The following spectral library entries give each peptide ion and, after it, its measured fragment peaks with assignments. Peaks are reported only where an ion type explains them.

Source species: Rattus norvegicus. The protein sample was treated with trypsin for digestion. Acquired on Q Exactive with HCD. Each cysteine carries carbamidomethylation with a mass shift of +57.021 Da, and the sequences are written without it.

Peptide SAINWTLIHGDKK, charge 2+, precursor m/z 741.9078
147.1124	61	y1+
159.0766	39	b2+
159.0909	28	imm(W)
187.1440	19	int(TL-CO)
200.1391	13	int(IN-CO)
215.1398	23	int(TL)
228.1341	51	int(IN)
272.1613	44	b3+
275.2068	56	y2+
301.1270	14	int(NW)
310.1140	14	int(HGD)
386.2027	27	b4+
447.2571	40	y4+
584.3098	52	y5+
662.8680	15	y11++
697.3965	47	y6+
810.4811	62	y7+
911.5308	100	y8+
1036.5402	20	b9+
1097.6279	61	y9+
1211.6553	78	y10+
ID confidence: 99%